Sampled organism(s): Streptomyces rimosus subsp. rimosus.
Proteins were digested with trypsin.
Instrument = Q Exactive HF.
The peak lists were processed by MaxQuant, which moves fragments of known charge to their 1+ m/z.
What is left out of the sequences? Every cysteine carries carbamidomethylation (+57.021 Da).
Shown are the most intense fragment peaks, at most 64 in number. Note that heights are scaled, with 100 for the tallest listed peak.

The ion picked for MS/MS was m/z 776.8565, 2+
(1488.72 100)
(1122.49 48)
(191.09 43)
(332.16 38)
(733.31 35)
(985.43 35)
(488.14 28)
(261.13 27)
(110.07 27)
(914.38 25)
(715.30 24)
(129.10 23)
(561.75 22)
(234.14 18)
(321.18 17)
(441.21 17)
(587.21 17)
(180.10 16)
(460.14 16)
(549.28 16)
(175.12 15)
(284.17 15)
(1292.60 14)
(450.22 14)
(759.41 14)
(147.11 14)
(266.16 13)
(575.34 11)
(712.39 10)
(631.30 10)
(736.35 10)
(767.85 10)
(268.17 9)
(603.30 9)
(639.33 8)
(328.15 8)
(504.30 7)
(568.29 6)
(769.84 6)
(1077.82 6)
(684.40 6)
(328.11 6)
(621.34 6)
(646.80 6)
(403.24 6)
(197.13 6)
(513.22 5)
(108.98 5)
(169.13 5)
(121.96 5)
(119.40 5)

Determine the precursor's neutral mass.
1551.698 Da, calculated as (m/z − 1.00728) × 2.

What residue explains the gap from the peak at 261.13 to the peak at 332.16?
Spacing 71.03 -> alanine (A), residue mass 71.04.

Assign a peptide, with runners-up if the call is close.
LM[+15.9949]AVHAHPDDESSK - 0.98

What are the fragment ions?
147.11 y1+; 234.14 y2+; 321.18 y3+; 450.22 y4+; 914.38 y8+; 985.43 y9+; 1122.49 y10+; 561.75 y10++; 1292.60 y12+; 646.80 y12++; 261.13 b2+; 332.16 b3+; 568.29 b5+; 639.33 b6+; 129.10 y1-H2O+; 197.13 b2-CH4SO+; 268.17 b3-CH4SO+; 504.30 b5-CH4SO+; 575.34 b6-CH4SO+; 712.39 b7-CH4SO+; 767.85 precursor-H2O++; 328.11 int PDD; 110.07 H immonium

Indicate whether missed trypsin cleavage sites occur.
No missed sites.

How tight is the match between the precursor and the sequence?
m/z calculated: 776.8567. Resulting error: -0.2 ppm.